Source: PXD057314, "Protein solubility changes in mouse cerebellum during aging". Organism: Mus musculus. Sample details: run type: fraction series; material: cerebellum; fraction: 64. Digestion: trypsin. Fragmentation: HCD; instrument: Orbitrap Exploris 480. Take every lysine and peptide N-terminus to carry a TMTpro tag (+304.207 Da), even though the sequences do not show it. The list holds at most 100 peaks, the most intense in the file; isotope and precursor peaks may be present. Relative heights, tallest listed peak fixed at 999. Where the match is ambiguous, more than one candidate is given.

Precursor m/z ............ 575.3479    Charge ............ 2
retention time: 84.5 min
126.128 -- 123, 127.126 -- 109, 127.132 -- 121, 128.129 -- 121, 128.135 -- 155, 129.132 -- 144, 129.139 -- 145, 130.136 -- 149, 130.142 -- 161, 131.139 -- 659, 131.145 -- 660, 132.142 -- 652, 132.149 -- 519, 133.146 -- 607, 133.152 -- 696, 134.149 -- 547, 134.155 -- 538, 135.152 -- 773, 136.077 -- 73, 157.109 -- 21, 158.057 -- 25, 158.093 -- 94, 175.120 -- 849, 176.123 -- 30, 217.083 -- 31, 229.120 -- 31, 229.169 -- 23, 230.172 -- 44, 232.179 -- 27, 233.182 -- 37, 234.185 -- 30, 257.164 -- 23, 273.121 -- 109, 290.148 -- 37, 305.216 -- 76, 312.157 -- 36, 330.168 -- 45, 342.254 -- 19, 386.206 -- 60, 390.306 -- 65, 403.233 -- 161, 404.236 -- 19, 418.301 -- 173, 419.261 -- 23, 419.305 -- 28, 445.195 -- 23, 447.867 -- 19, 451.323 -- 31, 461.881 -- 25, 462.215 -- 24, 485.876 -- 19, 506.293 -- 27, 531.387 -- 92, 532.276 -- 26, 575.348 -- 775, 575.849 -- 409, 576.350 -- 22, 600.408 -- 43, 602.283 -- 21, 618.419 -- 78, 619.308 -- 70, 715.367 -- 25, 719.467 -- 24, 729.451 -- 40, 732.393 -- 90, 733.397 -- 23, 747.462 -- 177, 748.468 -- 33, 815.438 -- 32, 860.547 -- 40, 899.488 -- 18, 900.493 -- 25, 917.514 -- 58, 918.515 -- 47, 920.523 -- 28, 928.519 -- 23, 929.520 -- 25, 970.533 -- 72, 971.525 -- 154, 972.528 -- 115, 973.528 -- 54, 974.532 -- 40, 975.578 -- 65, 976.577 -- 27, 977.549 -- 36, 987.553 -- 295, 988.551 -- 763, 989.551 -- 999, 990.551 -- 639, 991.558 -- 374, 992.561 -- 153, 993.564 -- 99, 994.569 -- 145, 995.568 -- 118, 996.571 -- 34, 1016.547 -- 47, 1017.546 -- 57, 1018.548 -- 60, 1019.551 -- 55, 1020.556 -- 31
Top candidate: IISELDR
Confidence: near certain, 99%
Formula: C44[13C]7H89N11[15N]2O16 | Mass error: +7.5 ppm | Intensity explained: 68% | Bonds covered: 6 of 6 | Observed mass: 1148.681 Da
Peak annotations: 175.120 -> y1, 290.148 -> y2, 403.233 -> y3, 532.276 -> y4, 619.308 -> y5, 732.393 -> y6, 418.301 -> b1, 531.387 -> b2, 618.419 -> b3, 747.462 -> b4, 860.547 -> b5, 975.578 -> b6, 157.109 -> y1-H2O, 158.093 -> y1-NH3, 273.121 -> y2-NH3, 386.206 -> y3-NH3, 602.283 -> y5-NH3, 715.367 -> y6-NH3, 600.408 -> b3-H2O, 729.451 -> b4-H2O, 390.306 -> a1, 719.467 -> a4, 575.348 -> p²⁺, 312.157 -> int ISE-H2O, 330.168 -> int ISE, 445.195 -> int SELD, 305.216 -> whole tag, 126.128 -> reporter ion, 127.126 -> reporter ion, 127.132 -> reporter ion, 128.129 -> reporter ion, 128.135 -> reporter ion, 129.132 -> reporter ion, 129.139 -> reporter ion, 130.136 -> reporter ion, 130.142 -> reporter ion, 131.139 -> reporter ion, 131.145 -> reporter ion, 132.142 -> reporter ion, 132.149 -> reporter ion, 133.146 -> reporter ion, 133.152 -> reporter ion, 134.149 -> reporter ion, 134.155 -> reporter ion, 135.152 -> reporter ion, 176.123 -> y1 iso1, 404.236 -> y3 iso1, 419.305 -> b1 iso1, 575.849 -> p²⁺ iso1, 576.350 -> p²⁺ iso2, 733.397 -> y6 iso1, 748.468 -> b4 iso1, 976.577 -> b6 iso1